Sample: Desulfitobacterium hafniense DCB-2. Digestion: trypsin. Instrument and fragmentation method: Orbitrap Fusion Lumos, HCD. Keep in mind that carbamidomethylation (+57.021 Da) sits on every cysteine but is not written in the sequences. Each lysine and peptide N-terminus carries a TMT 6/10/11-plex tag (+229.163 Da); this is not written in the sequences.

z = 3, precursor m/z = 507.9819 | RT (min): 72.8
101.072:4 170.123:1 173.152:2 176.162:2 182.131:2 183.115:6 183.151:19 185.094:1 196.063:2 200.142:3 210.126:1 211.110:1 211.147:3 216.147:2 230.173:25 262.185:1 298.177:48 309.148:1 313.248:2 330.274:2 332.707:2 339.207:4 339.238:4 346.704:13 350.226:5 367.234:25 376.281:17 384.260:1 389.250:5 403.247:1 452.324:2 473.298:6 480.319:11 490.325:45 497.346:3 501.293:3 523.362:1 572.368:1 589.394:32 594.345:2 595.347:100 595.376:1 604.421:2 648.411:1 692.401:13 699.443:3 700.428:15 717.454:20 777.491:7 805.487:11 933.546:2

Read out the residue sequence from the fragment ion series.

The neutral mass calculated from the precursor m/z 507.9819 and charge 3+ is 1520.924 Da.

y series read C-terminus first; origin at water plus a proton (19.018):
y1 376.281: +357.263 = K(+229.16)
y2 490.325: +114.044 = N
y3 589.394: +99.069 = V
y4 717.454: +128.060 = Q
From: last y ion; to: whole peptide (MH+); difference: 804.48 = an unassigned stretch

For the b series, read from the N-terminus and start from a proton (1.007):
b1 367.234: +366.227 = H with the terminal +229.16
b2 480.319: +113.085 = L/I
b3 595.347: +115.028 = D
b4 692.401: +97.054 = P
b5 805.487: +113.086 = L/I
b6 933.546: +128.059 = Q
Delta (MH+ - H2O - last b): 570.37 = an unassigned stretch

HLDPIQVNK, calculated mass 1520.908 Da, is the peptide that was matched. These steps cannot tell L from I.

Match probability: 0.99
Matched peaks:
101.072,Imm-Q
183.151,int PI-CO
211.147,int PI
230.173,cleaved tag
298.177,b3(2+)
339.207,int PIQ
339.238,a1
346.704,b4(2+)
367.234,b1
376.281,y1
403.247,b5(2+)
452.324,a2
473.298,y2-NH3
480.319,b2
490.325,y2
572.368,y3-NH3
589.394,y3
595.347,b3
692.401,b4
699.443,y4-H2O
700.428,y4-NH3
717.454,y4
777.491,a5
805.487,b5
933.546,b6